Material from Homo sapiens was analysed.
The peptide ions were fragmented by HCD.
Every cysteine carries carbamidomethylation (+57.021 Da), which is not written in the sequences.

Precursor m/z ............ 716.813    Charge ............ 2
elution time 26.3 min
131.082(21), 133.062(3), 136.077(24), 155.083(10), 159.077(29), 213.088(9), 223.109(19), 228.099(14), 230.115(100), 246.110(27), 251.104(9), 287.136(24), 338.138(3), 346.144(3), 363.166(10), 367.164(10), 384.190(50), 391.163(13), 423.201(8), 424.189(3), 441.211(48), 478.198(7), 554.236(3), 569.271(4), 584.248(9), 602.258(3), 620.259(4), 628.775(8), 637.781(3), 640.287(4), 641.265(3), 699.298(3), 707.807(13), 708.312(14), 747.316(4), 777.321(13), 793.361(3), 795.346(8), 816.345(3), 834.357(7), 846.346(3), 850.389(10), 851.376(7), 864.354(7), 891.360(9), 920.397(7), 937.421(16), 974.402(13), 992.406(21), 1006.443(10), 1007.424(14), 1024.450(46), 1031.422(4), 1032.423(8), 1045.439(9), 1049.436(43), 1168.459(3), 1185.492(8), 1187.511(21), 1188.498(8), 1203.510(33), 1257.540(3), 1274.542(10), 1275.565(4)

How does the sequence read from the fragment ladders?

The precursor's neutral mass is 1431.611 Da, given m/z 716.813 and charge 2+.

From the C-terminus, the y series, with water plus one proton (19.018) as its origin:
y1 133.062: +114.044 = N
y2 230.115: +97.053 = P
y3 287.136: +57.021 = G
y4 384.190: +97.054 = P
y5 441.211: +57.021 = G
y6 569.271: +128.060 = Q
y8 793.361: +224.090 = a gap that may be H + S (this step gives no order)
y9 850.389: +57.028 = G
y10 937.421: +87.032 = S
y11 1024.450: +87.029 = S
y12 1187.511: +163.061 = Y
y13 1274.542: +87.031 = S
From the last y ion to the intact peptide (MH+): 158.08 = a gap that may be A + S, or G + T (this step gives no order)

b ions read from the N-terminal end; the starting point is a proton (1.007):
b2 159.077: +158.070 = a gap that may be A + S, or G + T (this step gives no order)
b3 246.110: +87.033 = S
b? 777.321: +531.211 = a stretch that the mass alone does not identify
b? 864.354: +87.033 = S
b? 992.406: +128.052 = Q
b? 1049.436: +57.030 = G
b? 1203.510: +154.074 = a gap that may be G + P (this step gives no order)
The whole peptide (MH+ - H2O) lies 211.10 above the last b ion, matching a gap that may be N + P (this step gives no order)

b 777.321 plus y 793.361 differs from the neutral mass plus two protons by 137.06 = H

Partial sequence: [158.070 Da]SYSSGHSQGPGPN.

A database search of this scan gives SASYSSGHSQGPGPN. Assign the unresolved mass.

SA weighs 158.069, for the gap of 158.070.
Peptide mass: 1431.601 Da (calculated).

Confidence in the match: secure, 99%
Marked peaks: 131.08 is a2; 133.06 is y1; 136.08 is imm Y; 155.08 is internal-GP; 159.08 is b2; 213.09 is y2-17; 223.11 is internal-SY-28; 228.10 is b3-18; 230.12 is y2; 246.11 is b3; 251.10 is internal-SY; 287.14 is y3; 338.14 is internal-SYS; 367.16 is y4-17; 384.19 is y4; 391.16 is b4-18; 424.19 is y5-17; 441.21 is y5; 478.20 is b5-18; 569.27 is y6; 602.26 is b13^2; 628.78 is y13-18^2; 637.78 is y13^2; 707.81 is precursor-18^2; 708.31 is precursor-18^2+i; 777.32 is b8; 793.36 is y8; 846.35 is b9-18; 850.39 is y9; 864.35 is b9; 920.40 is y10-17; 937.42 is y10; 974.40 is b10-18; 992.41 is b10; 1006.44 is y11-18; 1007.42 is y11-17; 1024.45 is y11; 1031.42 is b11-18; 1049.44 is b11; 1185.49 is b13-18; 1187.51 is y12; 1203.51 is b13; 1274.54 is y13